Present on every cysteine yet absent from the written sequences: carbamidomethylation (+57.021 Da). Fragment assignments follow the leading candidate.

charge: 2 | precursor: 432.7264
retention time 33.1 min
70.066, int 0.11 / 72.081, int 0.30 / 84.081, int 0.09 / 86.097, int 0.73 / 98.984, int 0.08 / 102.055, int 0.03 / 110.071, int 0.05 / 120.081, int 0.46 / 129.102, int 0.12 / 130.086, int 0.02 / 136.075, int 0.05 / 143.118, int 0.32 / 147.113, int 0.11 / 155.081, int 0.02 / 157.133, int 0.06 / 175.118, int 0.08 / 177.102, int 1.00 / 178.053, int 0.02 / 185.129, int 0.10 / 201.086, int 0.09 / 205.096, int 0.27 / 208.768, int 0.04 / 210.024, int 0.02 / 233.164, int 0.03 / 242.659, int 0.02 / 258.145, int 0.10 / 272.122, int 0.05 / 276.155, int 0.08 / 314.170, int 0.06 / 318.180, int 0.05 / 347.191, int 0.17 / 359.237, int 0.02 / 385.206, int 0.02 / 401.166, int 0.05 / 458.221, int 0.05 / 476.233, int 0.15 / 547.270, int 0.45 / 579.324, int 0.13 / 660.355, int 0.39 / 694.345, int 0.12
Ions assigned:
mz,ion
177.102,a2
86.097,L/I immonium
120.081,F immonium
547.270,y5
660.355,y6
205.096,b2
347.191,y3
476.233,y4
129.102,y1-H2O
147.113,y1
185.129,internal-LA
258.145,y2-H2O
201.086,internal-AE
84.081,K-NH3 immonium
276.155,y2
314.170,internal-LAE
157.133,internal-LA-CO
458.221,y4-H2O
272.122,internal-AEA
318.180,b3
401.166,internal-AEAE
102.055,E immonium
385.206,internal-LAEA
130.086,y1-NH3
Top candidate: GFLAEAEK
Confidence in the match: near certain
Next best: none
Mods: none | Chemical formula: C39H61N9O13 | Intensity explained: 77% | Bonds covered: 6 of 7 | Source protein: Phosphoglycerate kinase (pgk, A0A9R0NVD3) | Position in protein: 257-264 | Taxon: Amycolatopsis mediterranei

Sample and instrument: Sample species: Amycolatopsis mediterranei S699. Sample conditions: material: cells. The peptides result from digestion with trypsin. The instrument was Q Exactive.